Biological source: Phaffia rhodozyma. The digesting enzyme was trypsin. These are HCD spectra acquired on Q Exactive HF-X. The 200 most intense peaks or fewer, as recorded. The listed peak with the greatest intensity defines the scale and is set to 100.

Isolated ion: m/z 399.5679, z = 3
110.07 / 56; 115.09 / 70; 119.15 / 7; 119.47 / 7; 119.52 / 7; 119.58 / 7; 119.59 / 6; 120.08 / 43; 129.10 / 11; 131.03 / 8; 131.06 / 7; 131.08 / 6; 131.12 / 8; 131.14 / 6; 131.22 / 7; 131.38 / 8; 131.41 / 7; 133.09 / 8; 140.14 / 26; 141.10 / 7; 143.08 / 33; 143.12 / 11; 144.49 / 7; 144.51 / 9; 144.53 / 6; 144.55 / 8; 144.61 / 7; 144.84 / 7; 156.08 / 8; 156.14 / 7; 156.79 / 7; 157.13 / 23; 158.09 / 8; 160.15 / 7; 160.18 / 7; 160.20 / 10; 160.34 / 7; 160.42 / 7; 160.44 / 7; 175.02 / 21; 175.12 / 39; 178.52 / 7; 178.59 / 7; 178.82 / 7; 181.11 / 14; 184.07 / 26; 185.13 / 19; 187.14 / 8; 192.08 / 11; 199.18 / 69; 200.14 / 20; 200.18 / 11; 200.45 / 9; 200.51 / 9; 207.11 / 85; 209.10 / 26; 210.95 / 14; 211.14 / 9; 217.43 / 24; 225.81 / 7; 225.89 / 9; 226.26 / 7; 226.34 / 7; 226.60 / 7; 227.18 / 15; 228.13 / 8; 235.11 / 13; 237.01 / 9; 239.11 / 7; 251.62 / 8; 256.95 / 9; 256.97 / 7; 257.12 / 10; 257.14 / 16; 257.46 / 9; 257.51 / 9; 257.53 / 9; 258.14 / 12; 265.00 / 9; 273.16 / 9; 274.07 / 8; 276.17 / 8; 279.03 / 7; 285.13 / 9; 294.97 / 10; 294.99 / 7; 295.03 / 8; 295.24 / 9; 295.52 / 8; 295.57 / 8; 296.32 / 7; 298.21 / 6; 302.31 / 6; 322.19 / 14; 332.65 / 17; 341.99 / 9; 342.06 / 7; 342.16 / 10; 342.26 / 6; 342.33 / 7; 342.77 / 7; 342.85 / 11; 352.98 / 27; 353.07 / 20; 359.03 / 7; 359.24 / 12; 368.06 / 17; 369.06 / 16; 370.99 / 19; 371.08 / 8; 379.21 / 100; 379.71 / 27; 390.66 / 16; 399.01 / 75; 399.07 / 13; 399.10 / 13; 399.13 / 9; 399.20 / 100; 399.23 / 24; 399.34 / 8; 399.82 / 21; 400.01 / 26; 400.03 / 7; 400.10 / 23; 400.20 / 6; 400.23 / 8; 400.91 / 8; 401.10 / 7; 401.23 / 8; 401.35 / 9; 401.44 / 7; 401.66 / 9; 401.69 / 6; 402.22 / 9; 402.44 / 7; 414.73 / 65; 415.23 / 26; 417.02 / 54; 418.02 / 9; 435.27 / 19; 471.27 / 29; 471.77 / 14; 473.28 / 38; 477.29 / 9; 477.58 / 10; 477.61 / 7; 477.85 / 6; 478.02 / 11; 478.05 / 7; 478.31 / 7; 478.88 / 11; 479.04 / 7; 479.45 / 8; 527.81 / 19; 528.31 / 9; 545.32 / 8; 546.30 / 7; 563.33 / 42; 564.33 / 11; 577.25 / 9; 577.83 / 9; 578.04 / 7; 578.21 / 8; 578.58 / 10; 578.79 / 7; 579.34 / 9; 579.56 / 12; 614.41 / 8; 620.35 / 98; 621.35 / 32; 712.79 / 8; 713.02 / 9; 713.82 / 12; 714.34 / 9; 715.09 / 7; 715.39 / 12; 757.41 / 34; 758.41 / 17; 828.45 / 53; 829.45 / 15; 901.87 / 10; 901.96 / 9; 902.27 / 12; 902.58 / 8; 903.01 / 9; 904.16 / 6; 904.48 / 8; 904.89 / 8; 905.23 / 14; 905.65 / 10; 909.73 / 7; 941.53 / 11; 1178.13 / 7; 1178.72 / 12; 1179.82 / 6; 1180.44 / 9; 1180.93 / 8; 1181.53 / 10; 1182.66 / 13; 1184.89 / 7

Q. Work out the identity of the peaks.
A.
110.07	immonium H
115.09	a_2
120.08	immonium F
143.08	b_2
144.61	y_2++
158.09	y_1-NH3
175.12	y_1
298.21	ALI internal
322.19	IAH internal
359.24	y_3
379.21	y_6++
379.71	y_6++ M+1
414.73	y_7++
415.23	y_7++ M+1
435.27	LIAH internal
471.27	y_8++
471.77	y_8++ M+1
473.28	y_4
527.81	y_9++
528.31	y_9++ M+1
563.33	y_10++
620.35	y_5
621.35	y_5 M+1
757.41	y_6
758.41	y_6 M+1
828.45	y_7
829.45	y_7 M+1
941.53	y_8

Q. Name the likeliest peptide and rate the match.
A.
  AALIAHFNALR, probability 99%

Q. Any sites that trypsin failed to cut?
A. None were missed.

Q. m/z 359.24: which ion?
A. mz=359.24; ion=y_3; description=the last 3 residues (ALR), charge 1+

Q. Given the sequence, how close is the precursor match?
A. Calculated m/z: 399.5681; error: -0.6 ppm.